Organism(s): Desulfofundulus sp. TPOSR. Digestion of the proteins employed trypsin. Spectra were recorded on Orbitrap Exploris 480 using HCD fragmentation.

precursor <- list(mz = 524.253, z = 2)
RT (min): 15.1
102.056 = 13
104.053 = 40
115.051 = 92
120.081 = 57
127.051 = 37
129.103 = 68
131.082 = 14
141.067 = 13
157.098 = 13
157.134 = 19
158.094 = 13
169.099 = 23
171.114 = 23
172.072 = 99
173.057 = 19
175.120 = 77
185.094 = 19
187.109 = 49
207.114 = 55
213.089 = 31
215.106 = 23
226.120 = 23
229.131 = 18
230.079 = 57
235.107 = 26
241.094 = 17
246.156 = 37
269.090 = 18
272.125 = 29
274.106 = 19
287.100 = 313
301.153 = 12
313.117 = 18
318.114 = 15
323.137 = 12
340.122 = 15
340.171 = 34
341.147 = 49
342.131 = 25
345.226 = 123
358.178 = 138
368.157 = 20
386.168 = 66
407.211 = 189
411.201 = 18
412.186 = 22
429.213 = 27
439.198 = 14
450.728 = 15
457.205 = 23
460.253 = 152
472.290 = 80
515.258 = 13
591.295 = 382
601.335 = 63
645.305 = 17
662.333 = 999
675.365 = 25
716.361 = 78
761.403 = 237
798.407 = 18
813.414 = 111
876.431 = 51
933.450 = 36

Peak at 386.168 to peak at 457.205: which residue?
The distance between the peaks is 71.037, which fits the residue mass of alanine (A), 71.037.

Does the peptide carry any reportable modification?
The answer is no.

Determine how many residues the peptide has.
Number of residues: 11.

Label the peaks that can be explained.
662.333: y6
591.295: y5
287.100: b4
761.403: y7
460.253: y4
345.226: y3
172.072: b3
115.051: b2
175.120: y1
386.168: b5
230.079: internal GGD
876.431: y8
187.109: internal DV-CO
104.053: imm(M)
246.156: y2
933.450: y9
272.125: internal GDV
429.213: a6
171.114: internal VA
215.106: internal DV
457.205: b6
368.157: b5-H2O
173.057: internal GD
229.131: y2-NH3
269.090: b4-H2O
645.305: y6-NH3
318.114: internal AMD
439.198: b6-H2O
158.094: y1-NH3

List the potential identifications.
GGGDVAMDVAR
Assignment confidence: 99%
Lower-ranked matches: -

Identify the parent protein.
dihydrouracil dehydrogenase (NAD(+)) (GFC01_09425, A0A6N7ITQ1, Desulfofundulus thermobenzoicus), residues 237 to 247; number of other genes with the same peptide: 1.

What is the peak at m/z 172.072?
Identity of m/z 172.072: b3 - the first 3 residues (GGG), charge 1+.